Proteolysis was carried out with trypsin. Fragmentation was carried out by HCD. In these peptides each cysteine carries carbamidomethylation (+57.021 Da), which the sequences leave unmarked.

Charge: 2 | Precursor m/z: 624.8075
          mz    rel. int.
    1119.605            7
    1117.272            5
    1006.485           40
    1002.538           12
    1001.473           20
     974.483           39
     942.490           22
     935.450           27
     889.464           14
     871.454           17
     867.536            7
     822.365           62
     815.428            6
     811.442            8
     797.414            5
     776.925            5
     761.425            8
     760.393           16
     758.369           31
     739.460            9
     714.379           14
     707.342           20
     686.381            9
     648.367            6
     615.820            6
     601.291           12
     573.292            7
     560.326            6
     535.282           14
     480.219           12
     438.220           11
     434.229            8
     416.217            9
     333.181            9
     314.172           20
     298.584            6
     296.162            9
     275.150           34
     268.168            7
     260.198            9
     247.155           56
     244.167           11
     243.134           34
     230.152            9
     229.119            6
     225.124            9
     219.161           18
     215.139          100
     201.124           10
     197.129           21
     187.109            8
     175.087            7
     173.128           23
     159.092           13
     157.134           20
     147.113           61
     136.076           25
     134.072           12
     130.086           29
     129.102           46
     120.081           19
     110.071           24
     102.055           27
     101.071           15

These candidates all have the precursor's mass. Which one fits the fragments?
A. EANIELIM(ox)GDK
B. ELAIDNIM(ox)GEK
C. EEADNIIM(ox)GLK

The peptide is ELAIDNIM(ox)GEK (B). The b and y ions that match come to 1 for A, 9 for B and 2 for C.

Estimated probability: 99%
Ion assignments: {"a1": 102.06, "y1-H2O": 129.10, "y1-NH3": 130.09, "y1": 147.11, "a2": 215.14, "b2-H2O": 225.12, "b2": 243.13, "b3-H2O": 296.16, "b3": 314.17, "y3": 333.18, "y4-CH4SO": 416.22, "y4": 480.22, "y6": 707.34, "y7-CH4SO": 758.37, "y7": 822.37, "y8-CH4SO": 871.45, "y8": 935.45, "y9-CH4SO": 942.49, "y9": 1006.49}